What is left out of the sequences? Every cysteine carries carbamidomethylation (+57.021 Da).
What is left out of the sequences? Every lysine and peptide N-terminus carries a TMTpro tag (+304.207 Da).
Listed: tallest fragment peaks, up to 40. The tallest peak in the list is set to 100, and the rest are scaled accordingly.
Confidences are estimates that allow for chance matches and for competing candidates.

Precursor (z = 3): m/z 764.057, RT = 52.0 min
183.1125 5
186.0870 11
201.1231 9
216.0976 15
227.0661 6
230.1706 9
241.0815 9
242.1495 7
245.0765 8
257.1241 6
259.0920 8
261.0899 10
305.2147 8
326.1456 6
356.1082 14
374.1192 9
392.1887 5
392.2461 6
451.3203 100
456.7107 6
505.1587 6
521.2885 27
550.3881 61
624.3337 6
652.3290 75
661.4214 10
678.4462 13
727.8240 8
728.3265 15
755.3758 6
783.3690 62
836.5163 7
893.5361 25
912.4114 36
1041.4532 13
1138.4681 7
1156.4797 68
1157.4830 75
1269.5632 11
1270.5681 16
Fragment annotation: 451.3203: y1 | 550.3881: y2 | 678.4462: y3 | 836.5163: y5 | 893.5361: y6 | 392.2461: b1 | 521.2885: b2 | 652.3290: b3 | 783.3690: b4 | 912.4114: b5 | 1041.4532: b6 | 1156.4797: b7 | 1269.5632: b8 | 661.4214: y3-NH3 | 1138.4681: b7-H2O | 624.3337: a3 | 755.3758: a4 | 186.0870: internal-QG | 216.0976: internal-SQ | 227.0661: internal-ED-H2O | 241.0815: internal-EE-H2O | 242.1495: internal-LQ | 245.0765: internal-ED | 257.1241: internal-QGA | 259.0920: internal-EE | 261.0899: internal-EM | 356.1082: internal-EED-H2O | 374.1192: internal-EED | 505.1587: internal-MEED | 305.2147: cleaved tag | 1157.4830: b7 M+1 | 1270.5681: b8 M+1
Interpretation: SEMMEEDLQGASQVK - 99%
Molecular formula: C83[13C]14H162N20[15N]4O34S2
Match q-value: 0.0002
Protein match: CREB-binding protein (CREBBP, Q92793)
Organism: Homo sapiens

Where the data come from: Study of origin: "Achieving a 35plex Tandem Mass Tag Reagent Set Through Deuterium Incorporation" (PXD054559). The sample was sourced from Homo sapiens. Recorded for this sample: material: cells. Cleavage enzyme: trypsin. Acquired with HCD fragmentation.